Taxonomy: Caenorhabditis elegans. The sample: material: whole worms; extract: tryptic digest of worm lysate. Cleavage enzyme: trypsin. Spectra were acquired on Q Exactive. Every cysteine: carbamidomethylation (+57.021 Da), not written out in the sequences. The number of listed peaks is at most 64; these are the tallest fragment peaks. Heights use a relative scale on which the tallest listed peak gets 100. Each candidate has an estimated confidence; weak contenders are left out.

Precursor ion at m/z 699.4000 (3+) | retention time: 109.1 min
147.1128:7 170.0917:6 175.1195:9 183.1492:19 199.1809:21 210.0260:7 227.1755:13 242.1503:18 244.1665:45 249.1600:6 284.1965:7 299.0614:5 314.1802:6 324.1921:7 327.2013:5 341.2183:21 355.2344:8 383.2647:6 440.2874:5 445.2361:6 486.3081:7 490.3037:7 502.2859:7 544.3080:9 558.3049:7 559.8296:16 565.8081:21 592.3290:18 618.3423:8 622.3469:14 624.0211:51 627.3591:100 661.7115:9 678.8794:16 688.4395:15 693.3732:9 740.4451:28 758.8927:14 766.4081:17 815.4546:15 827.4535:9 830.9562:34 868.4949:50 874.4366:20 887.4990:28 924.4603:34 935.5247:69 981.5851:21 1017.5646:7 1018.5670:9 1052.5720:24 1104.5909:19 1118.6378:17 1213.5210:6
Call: (ac)-ALPIKFHEHLQLPNAGIR
Posterior probability: 99%
Modifications: acetylation on the N-terminus
Formula: C97H154N28O24
Precursor mass error: +4.3 ppm
Matched intensity: 47%
Bond coverage: 10 of 17
Organism: Caenorhabditis elegans
Neutral mass: 2095.178 Da
Residues whose order the peaks leave open: I4-K5, F6-E8, P13-I17
Peaks accounted for: y1 at 175.1195, int(AGI) at 242.1503, y6++ at 314.1802, b3 at 324.1921, int(LQL) at 355.2344, int(PIKF) at 486.3081, b9++ at 558.3049, y10++ at 559.8296, y16+++ at 624.0211, y6 at 627.3591, y17+++ at 661.7115, b11++ at 678.8794, y7 at 740.4451, y13++ at 766.4081, y8 at 868.4949, y16++ at 935.5247, y9 at 981.5851, y10 at 1118.6378